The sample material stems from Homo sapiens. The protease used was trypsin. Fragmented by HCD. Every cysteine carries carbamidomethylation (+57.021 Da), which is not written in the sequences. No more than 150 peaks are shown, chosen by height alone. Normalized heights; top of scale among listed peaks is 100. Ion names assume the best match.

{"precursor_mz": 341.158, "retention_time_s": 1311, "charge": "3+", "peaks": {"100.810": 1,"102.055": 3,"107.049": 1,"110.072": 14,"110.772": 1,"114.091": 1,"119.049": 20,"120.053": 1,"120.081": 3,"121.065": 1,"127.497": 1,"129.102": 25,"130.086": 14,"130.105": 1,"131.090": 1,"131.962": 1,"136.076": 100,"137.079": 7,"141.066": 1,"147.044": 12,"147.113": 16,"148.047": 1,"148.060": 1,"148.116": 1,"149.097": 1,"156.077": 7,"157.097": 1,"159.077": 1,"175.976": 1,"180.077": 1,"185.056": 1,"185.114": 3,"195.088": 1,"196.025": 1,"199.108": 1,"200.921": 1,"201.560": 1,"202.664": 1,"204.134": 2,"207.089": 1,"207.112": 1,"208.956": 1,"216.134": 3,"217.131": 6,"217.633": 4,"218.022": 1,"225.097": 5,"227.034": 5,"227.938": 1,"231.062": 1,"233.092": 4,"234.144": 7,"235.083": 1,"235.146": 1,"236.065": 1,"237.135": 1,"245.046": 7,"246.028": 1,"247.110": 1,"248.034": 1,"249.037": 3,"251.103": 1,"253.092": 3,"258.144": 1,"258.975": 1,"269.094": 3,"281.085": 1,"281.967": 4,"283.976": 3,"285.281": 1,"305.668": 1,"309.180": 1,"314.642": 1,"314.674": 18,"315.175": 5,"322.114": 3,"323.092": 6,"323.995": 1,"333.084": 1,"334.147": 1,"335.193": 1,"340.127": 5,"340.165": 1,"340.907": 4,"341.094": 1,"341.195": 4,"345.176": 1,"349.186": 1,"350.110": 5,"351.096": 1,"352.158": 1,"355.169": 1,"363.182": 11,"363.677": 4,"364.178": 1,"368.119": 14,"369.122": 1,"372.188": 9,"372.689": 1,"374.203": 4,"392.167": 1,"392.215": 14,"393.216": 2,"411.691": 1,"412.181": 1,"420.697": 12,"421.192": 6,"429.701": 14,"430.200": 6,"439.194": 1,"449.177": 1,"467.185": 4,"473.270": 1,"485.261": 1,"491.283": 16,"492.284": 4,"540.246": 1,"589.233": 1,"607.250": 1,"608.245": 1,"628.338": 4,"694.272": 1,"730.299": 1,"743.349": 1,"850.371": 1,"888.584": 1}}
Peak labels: y1 +K at 147.11, y2 +S at 234.14, y3 +T at 335.19, y4 +G at 392.22, y5 +V at 491.28, y6 +H at 628.34, y6²⁺ at 314.67, y7²⁺ +N(+0.98) at 372.19, y8²⁺ +D at 429.70, y1-H2O at 129.10, y1-NH3 at 130.09, y2-H2O at 216.13, y4-H2O at 374.20, y5-H2O at 473.27, y6-H2O²⁺ at 305.67, y7-H2O²⁺ at 363.18, y7-NH3²⁺ at 363.68, y8-H2O²⁺ at 420.70, y8-NH3²⁺ at 421.19, a2 at 251.10, int GT-H2O at 141.07, int VG at 157.10, int GT at 159.08, int N(+0.98)H-CO at 225.10, int DN(+0.98) at 231.06, int HV at 237.14, int N(+0.98)H at 253.09, int VGT at 258.14, int VGTS at 345.18, int DN(+0.98)H at 368.12, int DN(+0.98)HV at 467.19, immonium H at 110.07, immonium Y at 136.08, y1-H2O+i at 130.11, y1-NH3+i at 131.09, immonium Y+i at 137.08, y1+i at 148.12, y2+i at 235.15, y6²⁺+i at 315.18, y7-NH3²⁺+i at 364.18, int DN(+0.98)H+i at 369.12, y7²⁺+i at 372.69, y4+i at 393.22, y8²⁺+i at 430.20, y5+i at 492.28
Interpretation: YDN(+0.98)HVGTSK (prob. 0.99)
Mods: deamidation on N3 | From protein: Cingulin (CGN, Q9P2M7) | Protein positions: 241-249 | Species: Homo sapiens | Neutral mass: 1020.452 Da